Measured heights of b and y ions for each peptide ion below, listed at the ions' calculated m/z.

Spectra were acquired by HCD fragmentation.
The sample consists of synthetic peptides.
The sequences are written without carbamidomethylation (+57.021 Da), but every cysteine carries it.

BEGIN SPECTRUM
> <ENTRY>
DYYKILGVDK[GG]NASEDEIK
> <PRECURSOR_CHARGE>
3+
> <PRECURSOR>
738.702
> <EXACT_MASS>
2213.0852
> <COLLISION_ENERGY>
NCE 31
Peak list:
* 720.341	100 [y6]
* 791.378	84 [y7]
* 905.421	84 [y8]
* 683.340	54 [b5]
* 279.098	41 [b2]
* 796.424	40 [b6]
* 147.113	35 [y1]
* 260.197	34 [y2]
* 574.283	24 [y9²⁺]
* 952.514	24 [b8]
* 631.797	22 [y10²⁺]
* 766.384	22 [y13²⁺]
* 442.161	21 [b3]
* 709.842	20 [y12²⁺]
* 886.973	20 [y15²⁺]
* 968.505	20 [y16²⁺]
* 633.309	19 [y5]
* 504.266	18 [y4]
* 570.256	16 [b4]
* 853.445	16 [b7]
* 1067.541	16 [b9]
* 389.239	12 [y3]
* 822.926	12 [y14²⁺]
* 655.343	11 [b10²⁺]
* 1262.586	9 [y10]
* 681.331	8 [y11²⁺]
* 1147.559	8 [y9]
* 1418.676	5 [y12]
* 747.883	4 [b12²⁺]
* 712.364	2 [b11²⁺]
* 1309.679	2 [b10]
* 1531.760	2 [y13]
END SPECTRUM

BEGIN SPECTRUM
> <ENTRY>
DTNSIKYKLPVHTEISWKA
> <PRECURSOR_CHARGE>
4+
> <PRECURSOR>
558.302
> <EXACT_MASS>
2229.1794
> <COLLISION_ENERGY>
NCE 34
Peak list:
* 217.082	100 [b2]
* 218.150	92 [y2]
* 584.311	75 [y10²⁺]
* 672.042	57 [y17³⁺]
* 486.251	44 [y8²⁺]
* 634.028	30 [y16³⁺]
* 491.261	29 [y4]
* 604.345	23 [y5]
* 640.854	23 [y11²⁺]
* 834.436	22 [y7]
* 532.293	21 [b9²⁺]
* 418.157	19 [b4]
* 913.986	19 [b16²⁺]
* 567.323	18 [y14³⁺]
* 404.229	16 [y3]
* 698.883	12 [b12²⁺]
* 733.388	12 [y6]
* 749.407	12 [b13²⁺]
* 605.017	11 [y15³⁺]
* 850.480	11 [y14²⁺]
* 971.495	11 [y8]
* 704.901	10 [y12²⁺]
* 813.928	10 [b14²⁺]
* 870.470	10 [b15²⁺]
* 466.258	9 [b12³⁺]
* 822.399	9 [b7]
* 331.125	8 [b3]
* 470.270	8 [y12³⁺]
* 630.353	8 [b11²⁺]
* 705.725	8 [y18³⁺]
* 950.494	8 [b8]
* 330.172	7 [b6²⁺]
* 542.954	7 [b14³⁺]
* 1167.616	7 [y10]
* 389.877	6 [y10³⁺]
* 417.721	5 [y7²⁺]
* 524.624	5 [y13³⁺]
* 609.660	5 [b16³⁺]
* 1063.578	4 [b9]
END SPECTRUM

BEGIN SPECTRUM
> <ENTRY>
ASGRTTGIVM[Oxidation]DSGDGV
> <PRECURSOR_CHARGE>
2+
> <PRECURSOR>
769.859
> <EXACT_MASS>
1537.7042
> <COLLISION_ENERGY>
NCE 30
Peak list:
* 744.400	100 [b8]
* 843.468	95 [b9]
* 990.504	44 [b10]
* 1105.531	32 [b11]
* 290.135	26 [y3]
* 1192.563	24 [b12]
* 574.294	23 [b6]
* 347.156	19 [y4]
* 696.250	18 [y7]
* 1249.584	17 [b13]
* 175.108	15 [y2]
* 434.188	15 [y5]
* 553.269	12 [b11²⁺]
* 631.316	12 [b7]
* 549.215	10 [y6]
* 495.755	9 [b10²⁺]
* 473.247	7 [b5]
* 711.320	7 [b15²⁺]
* 795.319	7 [y8]
* 372.199	6 [b4]
* 118.086	5 [y1]
* 159.076	5 [b2]
END SPECTRUM

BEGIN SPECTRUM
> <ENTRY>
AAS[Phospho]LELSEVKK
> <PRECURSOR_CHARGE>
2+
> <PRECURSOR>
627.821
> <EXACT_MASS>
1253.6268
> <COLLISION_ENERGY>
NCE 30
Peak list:
* 832.477	100 [y7]
* 703.435	82 [y6]
* 590.351	51 [y5]
* 945.562	36 [y8]
* 147.113	30 [y1]
* 275.208	25 [y2]
* 374.276	17 [y3]
* 310.080	15 [b3]
* 143.081	14 [b2]
* 556.784	12 [y9²⁺]
* 1112.560	11 [y9]
* 503.319	9 [y4]
* 473.284	8 [y8²⁺]
* 552.207	8 [b5]
* 416.742	5 [y7²⁺]
* 665.291	2 [b6]
END SPECTRUM

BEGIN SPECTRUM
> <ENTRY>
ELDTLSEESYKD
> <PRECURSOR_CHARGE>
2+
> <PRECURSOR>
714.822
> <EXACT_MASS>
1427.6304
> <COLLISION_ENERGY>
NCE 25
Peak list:
* 857.352	100 [y7]
* 1186.511	44 [y10]
* 970.436	33 [y8]
* 262.140	22 [y2]
* 770.320	20 [y6]
* 1071.484	20 [y9]
* 243.134	18 [b2]
* 641.278	17 [y5]
* 512.235	16 [y4]
* 459.209	13 [b4]
* 425.203	9 [y3]
* 572.293	8 [b5]
* 358.161	7 [b3]
* 134.045	3 [y1]
* 593.759	3 [y10²⁺]
* 659.325	3 [b6]
* 485.722	2 [y8²⁺]
* 648.304	2 [b11²⁺]
* 650.301	2 [y11²⁺]
* 917.410	2 [b8]
* 1004.442	2 [b9]
* 1167.505	1 [b10]
END SPECTRUM

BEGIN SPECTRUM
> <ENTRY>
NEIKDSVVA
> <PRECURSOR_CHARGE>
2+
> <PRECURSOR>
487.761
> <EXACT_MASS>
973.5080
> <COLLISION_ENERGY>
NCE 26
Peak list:
* 786.399	100 [b7]
* 189.123	35 [y2]
* 731.430	23 [y7]
* 244.093	21 [b2]
* 618.346	12 [y6]
* 687.331	12 [b6]
* 357.177	11 [b3]
* 885.468	10 [b8]
* 393.703	5 [b7²⁺]
* 443.237	5 [b8²⁺]
* 243.140	4 [b4²⁺]
* 600.299	3 [b5]
* 860.472	2 [y8]
END SPECTRUM

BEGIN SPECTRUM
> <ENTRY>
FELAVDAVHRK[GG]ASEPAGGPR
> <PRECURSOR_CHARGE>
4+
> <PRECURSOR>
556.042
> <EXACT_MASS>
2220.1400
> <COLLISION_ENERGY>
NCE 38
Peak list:
* 831.427	100 [y15²⁺]
* 554.305	67 [y6]
* 773.914	52 [y14²⁺]
* 688.861	48 [y12²⁺]
* 277.118	45 [b2]
* 880.961	45 [y16²⁺]
* 916.480	37 [y17²⁺]
* 738.395	25 [y13²⁺]
* 620.331	22 [y11²⁺]
* 386.215	19 [y4]
* 457.252	17 [y5]
* 277.656	16 [y6²⁺]
* 611.322	15 [y17³⁺]
* 587.643	13 [y16³⁺]
* 770.379	13 [y8]
* 554.620	7 [y15³⁺]
* 649.017	7 [y18³⁺]
* 841.416	7 [y9]
* 175.119	6 [y1]
* 1083.554	6 [y10]
* 390.202	5 [b3]
* 683.347	5 [y7]
* 329.193	3 [y3]
* 516.278	3 [y14³⁺]
* 272.172	2 [y2]
* 459.576	2 [y12³⁺]
* 492.599	2 [y13³⁺]
* 746.372	2 [b7]
END SPECTRUM

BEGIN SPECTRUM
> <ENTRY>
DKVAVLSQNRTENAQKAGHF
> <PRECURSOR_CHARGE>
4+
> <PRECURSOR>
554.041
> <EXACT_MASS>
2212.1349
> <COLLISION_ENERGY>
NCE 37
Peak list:
* 794.385	100 [y14²⁺]
* 850.927	93 [y15²⁺]
* 244.129	65 [b2]
* 166.086	62 [y1]
* 343.198	48 [b3]
* 303.145	44 [y2]
* 431.204	39 [y4]
* 559.299	38 [y5]
* 360.167	30 [y3]
* 900.461	25 [y16²⁺]
* 750.869	20 [y13²⁺]
* 513.303	17 [b5]
* 567.620	14 [y15³⁺]
* 687.357	14 [y6]
* 414.235	13 [b4]
* 686.839	13 [y12²⁺]
* 935.980	11 [y17²⁺]
* 728.381	10 [b13²⁺]
* 671.360	8 [b12²⁺]
* 529.926	7 [y14³⁺]
* 758.394	7 [y7]
* 600.643	6 [y16³⁺]
* 624.322	6 [y17³⁺]
* 872.437	6 [y8]
* 187.104	4 [y5³⁺]
* 500.915	4 [y13³⁺]
* 501.244	4 [y9²⁺]
END SPECTRUM

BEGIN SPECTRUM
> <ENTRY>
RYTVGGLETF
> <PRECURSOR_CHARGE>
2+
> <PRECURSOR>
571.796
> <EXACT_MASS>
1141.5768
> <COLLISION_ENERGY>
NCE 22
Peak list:
* 876.457	100 [b8]
* 267.134	67 [y2]
* 489.256	41 [b9²⁺]
* 977.505	38 [b9]
* 166.086	37 [y1]
* 747.415	36 [b7]
* 438.732	18 [b8²⁺]
* 634.331	13 [b6]
* 520.288	12 [b4]
* 374.211	7 [b7²⁺]
* 396.177	6 [y3]
* 577.309	4 [b5]
* 623.304	4 [y6]
* 421.219	3 [b3]
* 320.172	2 [b2]
* 722.372	2 [y7]
END SPECTRUM

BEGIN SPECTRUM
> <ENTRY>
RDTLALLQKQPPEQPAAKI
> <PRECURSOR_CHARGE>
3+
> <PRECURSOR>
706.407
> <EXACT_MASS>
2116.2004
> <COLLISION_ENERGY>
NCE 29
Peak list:
* 950.531	100 [y9]
* 584.346	65 [b10²⁺]
* 911.531	44 [b8]
* 670.388	36 [b6]
* 475.769	33 [y9²⁺]
* 783.472	33 [b7]
* 1039.626	30 [b9]
* 929.513	21 [b17²⁺]
* 499.324	19 [y5]
* 809.949	19 [b14²⁺]
* 1167.684	16 [b10]
* 260.197	14 [y2]
* 853.478	14 [y8]
* 557.304	13 [b5]
* 893.994	9 [b16²⁺]
* 1078.589	8 [y10]
* 603.846	7 [y11²⁺]
* 745.920	7 [b13²⁺]
* 392.240	6 [b7²⁺]
* 1206.684	6 [y11]
* 331.234	5 [y3]
* 632.872	5 [b11²⁺]
* 427.243	2 [y8²⁺]
* 667.875	2 [y12²⁺]
* 335.698	1 [b6²⁺]
* 486.267	1 [b4]
END SPECTRUM

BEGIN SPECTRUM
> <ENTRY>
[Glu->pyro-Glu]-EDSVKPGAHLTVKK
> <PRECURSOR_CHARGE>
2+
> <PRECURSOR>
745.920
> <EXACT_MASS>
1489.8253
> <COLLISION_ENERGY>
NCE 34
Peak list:
* 950.578	100 [y9]
* 275.208	21 [y2]
* 559.285	18 [b11²⁺]
* 539.840	11 [y10²⁺]
* 475.324	10 [y4]
* 1216.632	10 [b12]
* 147.113	9 [y1]
* 853.525	8 [y8]
* 1078.673	8 [y10]
* 314.098	6 [b3]
* 374.276	6 [y3]
* 672.867	6 [b13²⁺]
* 903.432	6 [b9]
* 1016.516	6 [b10]
* 1117.564	6 [b11]
* 588.408	5 [y5]
* 725.467	5 [y6]
* 413.167	4 [b4]
* 475.793	4 [y9²⁺]
* 508.762	4 [b10²⁺]
* 632.890	3 [y12²⁺]
* 766.373	3 [b8]
* 796.504	3 [y7]
* 608.820	2 [b12²⁺]
* 638.314	2 [b6]
* 1344.727	2 [b13]
END SPECTRUM